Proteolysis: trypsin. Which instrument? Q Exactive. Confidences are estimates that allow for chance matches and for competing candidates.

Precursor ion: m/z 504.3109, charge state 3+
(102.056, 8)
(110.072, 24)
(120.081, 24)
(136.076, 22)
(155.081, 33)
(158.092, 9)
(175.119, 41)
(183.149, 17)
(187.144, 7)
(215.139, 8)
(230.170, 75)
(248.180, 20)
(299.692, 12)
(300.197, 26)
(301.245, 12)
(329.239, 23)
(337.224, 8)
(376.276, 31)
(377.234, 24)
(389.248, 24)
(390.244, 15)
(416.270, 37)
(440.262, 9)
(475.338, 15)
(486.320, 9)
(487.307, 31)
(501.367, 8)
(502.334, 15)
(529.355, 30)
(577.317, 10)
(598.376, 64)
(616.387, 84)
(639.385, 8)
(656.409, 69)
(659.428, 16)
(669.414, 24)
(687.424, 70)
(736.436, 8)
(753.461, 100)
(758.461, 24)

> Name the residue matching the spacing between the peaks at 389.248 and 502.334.
Here the gap is 113.086, a match for leucine or isoleucine (L/I) with its residue mass of 113.084.

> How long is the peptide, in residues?
13 residues.

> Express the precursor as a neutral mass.
Multiplying (m/z − 1.00728) by 3 gives a neutral mass of 1509.911 Da.

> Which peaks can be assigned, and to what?
155.081 int. PG, 158.092 y1-NH3, 175.119 y1, 187.144 int. LT-CO, 215.139 int. LT, 230.170 intact tag, 300.197 y5^2, 301.245 a1, 329.239 b1, 377.234 y7^2, 389.248 y3, 416.270 b2, 502.334 y4, 529.355 b3, 598.376 b4-H2O, 616.387 b4, 639.385 y6-NH3, 656.409 y6, 659.428 a5, 669.414 b5-H2O, 687.424 b5, 736.436 y7-NH3, 753.461 y7, 758.461 b6

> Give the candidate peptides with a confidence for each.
{"(+229.16)-VSLSAAPGPLTLR": 0.99}

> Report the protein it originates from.
Corticosteroid-binding globulin (SERPINA6, E1BF81), residues 365 to 377.

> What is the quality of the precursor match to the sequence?
Expected m/z 504.3100; deviation +1.8 ppm.

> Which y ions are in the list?
y1, y3, y4, y5, y6 and y7.